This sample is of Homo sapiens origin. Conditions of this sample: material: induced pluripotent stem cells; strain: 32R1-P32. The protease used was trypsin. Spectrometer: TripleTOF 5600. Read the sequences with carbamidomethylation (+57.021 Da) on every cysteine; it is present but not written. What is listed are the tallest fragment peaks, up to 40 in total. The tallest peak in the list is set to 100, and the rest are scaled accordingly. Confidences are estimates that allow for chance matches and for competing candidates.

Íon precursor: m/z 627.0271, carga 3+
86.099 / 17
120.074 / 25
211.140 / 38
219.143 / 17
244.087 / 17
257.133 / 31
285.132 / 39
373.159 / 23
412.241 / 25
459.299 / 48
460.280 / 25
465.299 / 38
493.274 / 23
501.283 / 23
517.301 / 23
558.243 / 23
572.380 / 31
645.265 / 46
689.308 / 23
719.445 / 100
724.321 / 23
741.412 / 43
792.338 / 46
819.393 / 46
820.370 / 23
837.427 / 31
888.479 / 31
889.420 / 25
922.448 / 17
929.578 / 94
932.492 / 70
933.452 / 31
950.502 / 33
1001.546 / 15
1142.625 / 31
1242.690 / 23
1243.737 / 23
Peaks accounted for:
- y4, 459.299
- y5 +L, 572.380
- y6 +F, 719.445
- y8 +PL, 929.578
- y8²⁺, 465.299
- b6, 724.321
- b7 +L, 837.427
- b8 +L, 950.502
- b7-H2O, 819.393
- b7-NH3, 820.370
- b8-H2O, 932.492
- b8-NH3, 933.452
- b10-H2O, 1142.625
- immonium L/I, 86.099
Best candidate: ENTIEHLLPLFLAQLK 90%
PTMs: none | Elemental formula: C88H143N21O24 | Monoisotopic mass: 1878.0615 Da | Error: -1.1 ppm | Explained intensity: 50% | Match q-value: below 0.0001 | From protein: Serine/threonine-protein phosphatase 2A 65 kDa regulatory subunit A beta isoform (PPP2R1B, P30154) | Species: Homo sapiens | Residues the ladder does not order: E1-H6, P9-L10, A13-K16